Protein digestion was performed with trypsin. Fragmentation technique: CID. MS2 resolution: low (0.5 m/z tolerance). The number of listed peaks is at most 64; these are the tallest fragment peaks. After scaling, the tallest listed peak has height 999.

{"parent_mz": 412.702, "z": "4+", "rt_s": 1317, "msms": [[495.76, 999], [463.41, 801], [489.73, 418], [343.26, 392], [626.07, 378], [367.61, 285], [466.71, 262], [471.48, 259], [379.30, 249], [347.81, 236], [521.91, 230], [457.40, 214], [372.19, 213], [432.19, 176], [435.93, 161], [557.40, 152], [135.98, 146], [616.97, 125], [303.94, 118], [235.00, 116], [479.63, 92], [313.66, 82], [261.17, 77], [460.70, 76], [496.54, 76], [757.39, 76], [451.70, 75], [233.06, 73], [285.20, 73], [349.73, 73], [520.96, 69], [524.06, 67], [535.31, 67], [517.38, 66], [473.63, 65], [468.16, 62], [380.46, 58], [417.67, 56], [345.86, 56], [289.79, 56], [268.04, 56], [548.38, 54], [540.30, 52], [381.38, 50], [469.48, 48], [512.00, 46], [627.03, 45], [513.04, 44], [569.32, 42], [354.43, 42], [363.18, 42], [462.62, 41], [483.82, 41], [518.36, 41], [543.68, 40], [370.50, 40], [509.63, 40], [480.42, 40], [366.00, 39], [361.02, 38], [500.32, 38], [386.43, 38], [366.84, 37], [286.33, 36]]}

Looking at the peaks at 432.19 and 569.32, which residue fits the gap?
That is a gap of 137.13, so it matches histidine (H) (residue mass 137.06).

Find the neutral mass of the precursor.
A neutral mass of 1646.779 Da follows from (m/z − 1.00728) × 4.

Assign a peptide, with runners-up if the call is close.
#1 YPHHATAIMGHQER, 99%

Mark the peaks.
495.76 -> y13^3+ | 463.41 -> y12^3+ | 626.07 -> y5 or y11^2+ | 471.48 -> y8^2+ | 379.30 -> y6^2+ | 521.91 -> y9^2+ | 432.19 -> y3 | 435.93 -> y7^2+ | 557.40 -> y10^2+ | 135.98 -> imm. Y | 303.94 -> y2 | 313.66 -> y5^2+ | 261.17 -> b2 | 757.39 -> y6 | 233.06 -> a2 | 569.32 -> y4

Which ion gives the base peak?
What appears at m/z 495.76 is y13^3+, namely the last 13 residues (PHHATAIMGHQER), charge 3+.